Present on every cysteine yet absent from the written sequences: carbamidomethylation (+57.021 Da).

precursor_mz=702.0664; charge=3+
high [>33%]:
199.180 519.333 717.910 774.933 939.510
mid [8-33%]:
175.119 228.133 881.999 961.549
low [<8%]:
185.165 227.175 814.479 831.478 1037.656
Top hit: LIDTLNPANDPGRLNLIVR (probable)
Chemical formula: C92H158N28O28
Theoretical neutral mass: 2103.1800 Da
Intensity explained: 93%
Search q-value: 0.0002
Residues whose order the peaks leave open: P7-D10, P11-V18
Marked peaks: y1 (175.119), y9 (1037.656), y9++ (519.333), y13++ (717.910), y14++ (774.933), y15++ (831.478), y16++ (881.999), y17++ (939.510), b2 (227.175), a2 (199.180), internal-LN (228.133)

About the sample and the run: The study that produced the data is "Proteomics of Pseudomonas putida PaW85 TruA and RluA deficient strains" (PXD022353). The sample was sourced from Pseudomonas putida KT2440. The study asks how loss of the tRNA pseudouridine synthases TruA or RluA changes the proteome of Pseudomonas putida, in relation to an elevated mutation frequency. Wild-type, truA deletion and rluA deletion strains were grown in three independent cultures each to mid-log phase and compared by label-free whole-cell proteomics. Sample conditions: strain: PaW85 (KT2440 isogenic); material: whole cells; genotype: truA deletion; medium: M9 glucose + casamino acids; time: mid-log phase. Protease used: trypsin. Analysis was carried out on LTQ Orbitrap XL.